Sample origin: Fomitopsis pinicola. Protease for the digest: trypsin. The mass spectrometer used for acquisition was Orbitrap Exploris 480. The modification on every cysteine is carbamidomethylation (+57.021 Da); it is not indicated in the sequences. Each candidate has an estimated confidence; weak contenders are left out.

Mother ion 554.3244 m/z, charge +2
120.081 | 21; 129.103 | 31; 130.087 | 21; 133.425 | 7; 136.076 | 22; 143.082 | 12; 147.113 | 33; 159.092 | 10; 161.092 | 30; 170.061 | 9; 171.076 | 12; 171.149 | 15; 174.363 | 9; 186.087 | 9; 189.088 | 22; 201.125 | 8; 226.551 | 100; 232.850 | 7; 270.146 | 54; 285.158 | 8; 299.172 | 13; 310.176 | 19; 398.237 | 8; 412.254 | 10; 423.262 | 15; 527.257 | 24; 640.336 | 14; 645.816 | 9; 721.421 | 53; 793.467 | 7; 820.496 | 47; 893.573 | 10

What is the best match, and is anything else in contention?
STVVGQLLYK - 99%

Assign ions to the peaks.
mz,ion
270.146,b3-H2O
721.421,y6
820.496,y7
147.113,y1
129.103,y1-H2O
161.092,a2
189.088,b2
136.076,Imm-Y
130.087,y1-NH3
310.176,y2
423.262,y3
299.172,int(GQL)
171.076,b2-H2O
412.254,int(GQLL)
186.087,int(GQ)
201.125,int(TV)
398.237,int(VGQL)
285.158,int(VGQ)

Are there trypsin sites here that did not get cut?
No missed sites.

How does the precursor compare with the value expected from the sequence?
Theoretical m/z 554.3241; mass error +0.6 ppm.

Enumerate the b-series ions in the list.
b2.